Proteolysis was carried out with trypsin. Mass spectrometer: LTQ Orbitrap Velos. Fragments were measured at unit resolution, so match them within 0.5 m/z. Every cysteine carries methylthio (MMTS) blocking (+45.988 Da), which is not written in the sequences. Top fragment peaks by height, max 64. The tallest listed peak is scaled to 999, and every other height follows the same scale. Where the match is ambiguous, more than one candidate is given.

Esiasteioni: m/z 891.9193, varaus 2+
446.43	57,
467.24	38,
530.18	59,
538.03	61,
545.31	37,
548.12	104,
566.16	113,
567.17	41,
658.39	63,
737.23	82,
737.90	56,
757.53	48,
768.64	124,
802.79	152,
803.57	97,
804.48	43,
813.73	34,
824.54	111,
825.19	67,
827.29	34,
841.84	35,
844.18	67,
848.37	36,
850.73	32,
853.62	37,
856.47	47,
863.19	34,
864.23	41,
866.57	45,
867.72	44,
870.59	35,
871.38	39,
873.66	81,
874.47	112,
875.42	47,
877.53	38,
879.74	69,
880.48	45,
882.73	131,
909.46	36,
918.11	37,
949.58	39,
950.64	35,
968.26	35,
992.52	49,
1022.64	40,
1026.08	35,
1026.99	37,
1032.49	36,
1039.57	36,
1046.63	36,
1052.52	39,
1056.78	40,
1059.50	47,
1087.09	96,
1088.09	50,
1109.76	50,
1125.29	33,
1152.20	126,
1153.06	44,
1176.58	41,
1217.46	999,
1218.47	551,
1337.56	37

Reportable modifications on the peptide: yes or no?
No modifications to list.

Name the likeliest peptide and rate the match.
TSECVPDCVVLVATVR
Reliability: almost certain

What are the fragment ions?
446.43 (y4+), 545.31 (y5+), 658.39 (y6+), 757.53 (y7+), 856.47 (y8+), 1217.46 (y11+), 467.24 (b4+), 566.16 (b5+), 1125.29 (b10+), 1337.56 (b12+), 548.12 (b5-H2O+), 882.73 (prec-H2O++), 567.17 (b5+ isotope), 1218.47 (y11+ isotope)

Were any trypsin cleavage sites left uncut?
It has none.

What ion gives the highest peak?
That's y11+ at m/z 1217.46, in other words the last 11 residues (PDCVVLVATVR), charge 1+.

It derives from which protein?
C-1-tetrahydrofolate synthase, cytoplasmic (BEMITA_LOCUS13758, A0A9P0ANS8), residues 722 to 737.